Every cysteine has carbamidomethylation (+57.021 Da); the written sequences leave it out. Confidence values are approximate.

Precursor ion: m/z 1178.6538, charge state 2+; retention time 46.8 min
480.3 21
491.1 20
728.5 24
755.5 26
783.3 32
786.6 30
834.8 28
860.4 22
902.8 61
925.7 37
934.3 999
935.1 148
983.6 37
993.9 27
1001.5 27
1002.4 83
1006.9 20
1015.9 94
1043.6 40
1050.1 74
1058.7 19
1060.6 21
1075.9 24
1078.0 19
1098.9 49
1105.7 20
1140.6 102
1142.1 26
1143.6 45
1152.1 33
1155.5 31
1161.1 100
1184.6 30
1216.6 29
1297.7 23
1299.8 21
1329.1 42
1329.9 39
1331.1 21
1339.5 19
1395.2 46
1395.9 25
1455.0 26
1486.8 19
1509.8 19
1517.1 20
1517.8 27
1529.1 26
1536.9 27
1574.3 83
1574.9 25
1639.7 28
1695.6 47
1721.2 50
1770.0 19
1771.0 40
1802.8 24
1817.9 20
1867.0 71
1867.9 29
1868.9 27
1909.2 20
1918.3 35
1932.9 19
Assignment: VQVYPPVGAM(ox)SAPTQLQLSLLK, 0.90
Modifications: oxidation on M10
Chemical formula: C107H178N26O31S
Monoisotopic mass: 2355.2872 Da
Error: +2.5 ppm
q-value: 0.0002
Assignments:
480.3 21 ?
491.1 20 ?
728.5 24 ?
755.5 26 a7
783.3 32 b7
786.6 30 ?
834.8 28 ?
860.4 22 ?
902.8 61 ?
925.7 37 ?
934.3 999 y18++
935.1 148 ?
983.6 37 ?
993.9 27 ?
1001.5 27 ?
1002.4 83 ?
1006.9 20 ?
1015.9 94 y19++
1043.6 40 y9
1050.1 74 ?
1058.7 19 ?
1060.6 21 ?
1075.9 24 ?
1078.0 19 ?
1098.9 49 ?
1105.7 20 ?
1140.6 102 y10
1142.1 26 ?
1143.6 45 ?
1152.1 33 ?
1155.5 31 ?
1161.1 100 ?
1184.6 30 ?
1216.6 29 b12
1297.7 23 ?
1299.8 21 ?
1329.1 42 ?
1329.9 39 ?
1331.1 21 ?
1339.5 19 ?
1395.2 46 ?
1395.9 25 ?
1455.0 26 ?
1486.8 19 ?
1509.8 19 ?
1517.1 20 ?
1517.8 27 ?
1529.1 26 ?
1536.9 27 ?
1574.3 83 ?
1574.9 25 ?
1639.7 28 ?
1695.6 47 ?
1721.2 50 ?
1770.0 19 ?
1771.0 40 ?
1802.8 24 ?
1817.9 20 ?
1867.0 71 y18
1867.9 29 y18 13C
1868.9 27 ?
1909.2 20 ?
1918.3 35 ?
1932.9 19 ?

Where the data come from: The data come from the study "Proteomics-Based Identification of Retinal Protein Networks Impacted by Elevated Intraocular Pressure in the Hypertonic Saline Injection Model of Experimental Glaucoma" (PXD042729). In terms of species, the sample is from Rattus norvegicus. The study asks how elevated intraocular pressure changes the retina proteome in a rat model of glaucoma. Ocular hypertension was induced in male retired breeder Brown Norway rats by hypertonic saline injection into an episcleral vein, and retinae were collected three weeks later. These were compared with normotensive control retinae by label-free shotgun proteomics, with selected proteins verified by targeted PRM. Conditions of this sample: strain: Brown Norway; material: retina; health: ocular hypertension; treatment: hypertonic saline episcleral vein injection; time: 3 weeks after ocular hypertension. Proteins were cut into peptides with trypsin. The mass spectrometer was LTQ Orbitrap Velos. Fragment tolerance: 0.5 m/z.